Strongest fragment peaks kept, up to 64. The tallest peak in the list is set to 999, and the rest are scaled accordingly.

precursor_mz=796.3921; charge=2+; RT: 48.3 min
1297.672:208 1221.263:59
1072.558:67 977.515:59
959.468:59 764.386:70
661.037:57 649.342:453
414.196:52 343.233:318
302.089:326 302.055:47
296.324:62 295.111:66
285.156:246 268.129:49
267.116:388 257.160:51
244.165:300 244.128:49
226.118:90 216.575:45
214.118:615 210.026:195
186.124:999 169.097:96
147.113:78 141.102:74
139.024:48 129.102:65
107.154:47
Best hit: M[Oxidation]FPQLEENKTNPK, strong, 90%
Matched intensity: 32%
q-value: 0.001
Taxon: Liquorilactobacillus hordei
Stretches of unproven order: M1-F2, P3-Q4, E6-N11
Marked peaks: 129.10 y(1)-H2O, 147.11 y(1), 244.17 y(2), 267.12 a(2), 295.11 b(2), 649.34 y(11)++, 959.47 y(8), 1072.56 y(9), 1297.67 y(11)

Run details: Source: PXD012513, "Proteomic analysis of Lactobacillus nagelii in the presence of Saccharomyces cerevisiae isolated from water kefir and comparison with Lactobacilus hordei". Conditions of this sample: organism: Liquorilactobacillus hordei; strain: TMW 1.1822; material: whole culture cells; treatment: none (single culture); time: 10 hour; medium: water kefir medium. Digestion: trypsin. Fragmentation by HCD; spectra measured on Q Exactive HF.